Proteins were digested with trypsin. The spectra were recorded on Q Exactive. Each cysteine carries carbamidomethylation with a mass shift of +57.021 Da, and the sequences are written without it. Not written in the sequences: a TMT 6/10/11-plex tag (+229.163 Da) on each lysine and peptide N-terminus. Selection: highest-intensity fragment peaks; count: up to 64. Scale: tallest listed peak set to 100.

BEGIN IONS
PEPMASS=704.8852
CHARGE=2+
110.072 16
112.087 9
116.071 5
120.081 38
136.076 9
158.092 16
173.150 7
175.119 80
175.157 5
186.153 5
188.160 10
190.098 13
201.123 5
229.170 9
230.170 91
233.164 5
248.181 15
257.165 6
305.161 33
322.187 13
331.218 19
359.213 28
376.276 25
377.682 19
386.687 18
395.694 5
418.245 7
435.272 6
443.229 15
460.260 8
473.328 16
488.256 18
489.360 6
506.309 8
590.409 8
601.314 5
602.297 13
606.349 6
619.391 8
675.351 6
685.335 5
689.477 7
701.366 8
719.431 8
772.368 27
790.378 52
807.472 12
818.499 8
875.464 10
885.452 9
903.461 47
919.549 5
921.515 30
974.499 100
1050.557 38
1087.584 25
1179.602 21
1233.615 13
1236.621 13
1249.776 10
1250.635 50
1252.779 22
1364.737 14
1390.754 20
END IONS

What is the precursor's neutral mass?
Take the m/z, subtract 1.00728, multiply what remains by 2, and you get 1407.756 Da.

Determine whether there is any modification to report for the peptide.
Nope.

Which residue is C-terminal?
Residue: arginine (R).

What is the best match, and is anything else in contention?
EENTSLAIFR (confidence 0.99)

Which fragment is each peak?
112.087 is imm. R-NH3, 120.081 is imm. F, 158.092 is y1-NH3, 175.119 is y1, 201.123 is internal SL, 230.170 is intact tag, 305.161 is y2-NH3, 322.187 is y2, 331.218 is a1, 359.213 is b1, 418.245 is y3-NH3, 435.272 is y3, 460.260 is a2, 488.256 is b2, 506.309 is y4, 602.297 is b3, 619.391 is y5, 685.335 is b4-H2O, 772.368 is b5-H2O, 790.378 is b5, 807.472 is y7, 875.464 is a6, 885.452 is b6-H2O, 903.461 is b6, 921.515 is y8, 974.499 is b7, 1050.557 is y9, 1087.584 is b8

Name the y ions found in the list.
y1, y2, y3, y4, y5, y7, y8 and y9.

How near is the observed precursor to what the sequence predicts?
The calculated m/z comes out at 704.8853, for an error of -0.2 ppm.

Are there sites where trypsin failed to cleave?
It has none.